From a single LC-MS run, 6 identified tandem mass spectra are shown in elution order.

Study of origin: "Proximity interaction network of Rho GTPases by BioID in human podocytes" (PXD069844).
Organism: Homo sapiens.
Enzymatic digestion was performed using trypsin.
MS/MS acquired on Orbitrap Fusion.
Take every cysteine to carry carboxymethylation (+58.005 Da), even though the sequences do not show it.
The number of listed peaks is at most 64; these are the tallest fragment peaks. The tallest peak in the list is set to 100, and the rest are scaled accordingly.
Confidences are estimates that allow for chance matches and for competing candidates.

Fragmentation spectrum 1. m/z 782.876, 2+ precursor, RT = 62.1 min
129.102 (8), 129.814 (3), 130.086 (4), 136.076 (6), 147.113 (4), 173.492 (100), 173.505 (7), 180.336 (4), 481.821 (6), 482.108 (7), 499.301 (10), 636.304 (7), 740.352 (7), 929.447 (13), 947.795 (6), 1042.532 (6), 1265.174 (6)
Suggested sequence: YSNSALGHVNCTIK
Posterior probability: 0.90
Calculated monoisotopic mass: 1563.7351 Da
Intensity explained: 23%
Protein: Reticulon-4 (RTN4, Q9NQC3)
Precursor neutral mass: 1563.737 Da
Labelled peaks: 129.102 (y1-18), 130.086 (y1-17), 136.076 (Imm-Y), 147.113 (y1), 636.304 (b6), 929.447 (b9), 1042.532 (y9)

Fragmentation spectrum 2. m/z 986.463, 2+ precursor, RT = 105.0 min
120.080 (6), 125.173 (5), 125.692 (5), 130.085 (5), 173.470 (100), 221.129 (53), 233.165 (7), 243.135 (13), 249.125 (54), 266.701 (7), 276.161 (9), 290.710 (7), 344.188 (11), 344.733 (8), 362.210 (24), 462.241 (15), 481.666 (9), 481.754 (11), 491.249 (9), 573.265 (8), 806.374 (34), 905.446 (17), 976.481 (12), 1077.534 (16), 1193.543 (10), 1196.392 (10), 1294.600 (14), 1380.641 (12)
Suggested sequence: TFLETSTDTAVTNEWEK
Posterior probability: 0.99
Calculated monoisotopic mass: 1970.9109 Da
Intensity explained: 58%
Protein: Band 4.1-like protein 3 (EPB41L3, Q9Y2J2)
Precursor neutral mass: 1970.911 Da
Labelled peaks: 120.080 (Imm-F), 130.085 (y1-17), 221.129 (a2), 243.135 (internal LE), 249.125 (b2), 276.161 (y2), 362.210 (b3), 462.241 (y3), 491.249 (b4), 573.265 (y4-18), 806.374 (y6), 905.446 (y7), 976.481 (y8), 1077.534 (y9), 1380.641 (y12)

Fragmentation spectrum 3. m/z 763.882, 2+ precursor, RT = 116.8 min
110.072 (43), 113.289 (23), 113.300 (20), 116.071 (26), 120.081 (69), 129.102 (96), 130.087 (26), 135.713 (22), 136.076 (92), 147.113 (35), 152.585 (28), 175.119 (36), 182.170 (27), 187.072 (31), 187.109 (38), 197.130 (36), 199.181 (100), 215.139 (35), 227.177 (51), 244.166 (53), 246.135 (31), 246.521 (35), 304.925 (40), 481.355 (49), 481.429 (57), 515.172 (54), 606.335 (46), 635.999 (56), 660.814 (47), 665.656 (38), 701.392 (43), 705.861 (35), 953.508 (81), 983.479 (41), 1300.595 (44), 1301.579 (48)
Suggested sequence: IIDCAFTVTFNPK
Posterior probability: 0.90
Calculated monoisotopic mass: 1525.7487 Da
Intensity explained: 37%
Protein: Methionine aminopeptidase 2 (METAP2, P50579)
Precursor neutral mass: 1525.749 Da
Labelled peaks: 120.081 (Imm-F), 129.102 (y1-18), 130.087 (y1-17), 147.113 (y1), 199.181 (a2), 227.177 (b2), 244.166 (y2), 606.335 (y5), 953.508 (y8), 1300.595 (y11)

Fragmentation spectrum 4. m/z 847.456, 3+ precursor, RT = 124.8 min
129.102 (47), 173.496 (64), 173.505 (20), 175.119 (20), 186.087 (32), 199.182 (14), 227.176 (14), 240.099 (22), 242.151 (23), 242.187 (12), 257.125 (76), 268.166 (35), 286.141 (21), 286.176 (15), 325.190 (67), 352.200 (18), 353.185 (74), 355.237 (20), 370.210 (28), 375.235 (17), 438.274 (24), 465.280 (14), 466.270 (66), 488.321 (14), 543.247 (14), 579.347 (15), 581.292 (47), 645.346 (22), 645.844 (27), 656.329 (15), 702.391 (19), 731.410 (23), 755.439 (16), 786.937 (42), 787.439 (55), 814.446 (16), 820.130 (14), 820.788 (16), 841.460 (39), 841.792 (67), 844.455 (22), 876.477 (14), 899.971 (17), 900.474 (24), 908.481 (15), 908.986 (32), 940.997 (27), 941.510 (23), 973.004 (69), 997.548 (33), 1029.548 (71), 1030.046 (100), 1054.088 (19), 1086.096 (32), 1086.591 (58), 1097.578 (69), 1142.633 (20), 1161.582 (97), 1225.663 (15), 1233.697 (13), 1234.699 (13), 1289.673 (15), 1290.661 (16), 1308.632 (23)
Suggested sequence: QGALLLEQDGIIKPWM(ox)GGEISLR
Posterior probability: 0.99
Calculated monoisotopic mass: 2539.3468 Da
Intensity explained: 78%
Protein: Bifunctional ligase/repressor BirA (birA, P06709)
Precursor neutral mass: 2539.346 Da
Labelled peaks: 175.119 (y1), 186.087 (b2), 199.182 (internal LL-28), 227.176 (internal LL), 240.099 (b3-17), 242.151 (internal GAL), 242.187 (internal IK), 257.125 (b3), 286.141 (internal DGI), 352.200 (b4-18), 353.185 (b4-17), 355.237 (internal GALL), 370.210 (b4), 375.235 (y3), 465.280 (b5-18), 466.270 (b5-17), 488.321 (y4), 579.347 (b6-17), 581.292 (y10(2+)), 645.346 (y11(2+)), 645.844 (y11(2+)+i), 731.410 (y7), 786.937 (y14(2+)), 787.439 (y14(2+)+i), 814.446 (y8-64), 841.460 (precursor-18(3+)), 841.792 (precursor-17(3+)), 844.455 (y15(2+)), 876.477 (y16-64(2+)), 899.971 (y16-17(2+)), 900.474 (y16-17(2+)+i), 908.481 (y16(2+)), 908.986 (y16(2+)+i), 940.997 (y17-64(2+)), 973.004 (y17(2+)), 997.548 (y18-64(2+)), 1029.548 (y18(2+)), 1030.046 (y18(2+)+i), 1054.088 (y19-64(2+)), 1086.096 (y19(2+)), 1086.591 (y19(2+)+i), 1097.578 (y10-64), 1142.633 (y20(2+)), 1161.582 (y10), 1233.697 (b12-18), 1234.699 (b12-18+i), 1289.673 (y11)

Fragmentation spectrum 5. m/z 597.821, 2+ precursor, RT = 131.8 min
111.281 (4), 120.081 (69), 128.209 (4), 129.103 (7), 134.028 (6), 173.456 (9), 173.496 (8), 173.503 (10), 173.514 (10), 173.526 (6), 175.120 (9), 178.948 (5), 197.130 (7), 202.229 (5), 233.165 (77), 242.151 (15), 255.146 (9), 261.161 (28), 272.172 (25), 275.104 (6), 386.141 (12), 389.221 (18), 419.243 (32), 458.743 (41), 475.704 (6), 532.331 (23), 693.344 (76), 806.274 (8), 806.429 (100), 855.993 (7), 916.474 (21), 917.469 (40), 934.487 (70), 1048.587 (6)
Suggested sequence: FLQLCIFPR
Posterior probability: 0.99
Calculated monoisotopic mass: 1193.6267 Da
Intensity explained: 76%
Protein: THO complex subunit 2 (THOC2, Q8NI27)
Precursor neutral mass: 1193.627 Da
Labelled peaks: 120.081 (Imm-F), 175.120 (y1), 233.165 (a2), 242.151 (internal LQ), 255.146 (y2-17), 261.161 (b2), 272.172 (y2), 389.221 (b3), 419.243 (y3), 532.331 (y4), 693.344 (y5), 806.429 (y6), 917.469 (y7-17), 934.487 (y7)

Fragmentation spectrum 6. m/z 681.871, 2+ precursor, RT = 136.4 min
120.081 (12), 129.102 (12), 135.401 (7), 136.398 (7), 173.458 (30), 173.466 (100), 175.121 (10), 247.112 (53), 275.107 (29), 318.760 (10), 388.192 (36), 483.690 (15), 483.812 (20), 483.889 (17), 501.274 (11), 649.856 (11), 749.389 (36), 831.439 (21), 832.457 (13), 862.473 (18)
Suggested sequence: CILLIPDIYNK
Posterior probability: 0.90
Calculated monoisotopic mass: 1361.7265 Da
Intensity explained: 42%
Protein: Actin-related protein 8 (ACTR8, Q9H981)
Precursor neutral mass: 1361.727 Da
Labelled peaks: 129.102 (y1-18), 247.112 (a2), 275.107 (b2), 388.192 (b3), 501.274 (b4), 749.389 (y6), 862.473 (y7)